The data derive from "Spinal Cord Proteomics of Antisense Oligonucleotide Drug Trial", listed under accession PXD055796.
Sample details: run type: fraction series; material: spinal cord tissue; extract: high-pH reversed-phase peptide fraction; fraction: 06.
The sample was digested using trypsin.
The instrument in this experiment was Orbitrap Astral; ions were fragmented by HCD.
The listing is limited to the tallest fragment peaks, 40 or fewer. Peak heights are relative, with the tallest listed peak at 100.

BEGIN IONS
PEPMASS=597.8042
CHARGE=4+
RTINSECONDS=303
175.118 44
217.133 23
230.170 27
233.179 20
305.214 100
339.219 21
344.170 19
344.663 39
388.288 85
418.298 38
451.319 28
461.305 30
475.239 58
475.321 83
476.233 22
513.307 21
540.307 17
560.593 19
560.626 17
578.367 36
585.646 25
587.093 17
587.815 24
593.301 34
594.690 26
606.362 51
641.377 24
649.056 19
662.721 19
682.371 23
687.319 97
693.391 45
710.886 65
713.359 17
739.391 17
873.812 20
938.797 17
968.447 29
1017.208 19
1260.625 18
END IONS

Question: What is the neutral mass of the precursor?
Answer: First m/z − 1.00728, then × 4: 2387.188 Da.

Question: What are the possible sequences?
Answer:
#1 (tmtpro)-LGMSC(cam)DGPFK(tmtpro)PDHYR 99%

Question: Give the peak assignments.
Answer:
- y1, 175.118
- whole tag, 305.214
- b1, 418.298
- y3, 475.239
- b2, 475.321
- a3, 578.367
- precursor-H2O⁴⁺, 593.301
- b3, 606.362
- y8²⁺, 682.371
- y5, 687.319
- b4, 693.391
- y9²⁺, 710.886
- b6, 968.447

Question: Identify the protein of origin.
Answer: Adenosylhomocysteinase (AHCY, P23526), residues 417 to 431.

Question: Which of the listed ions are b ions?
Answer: b1, b2, b3, b4 and b6.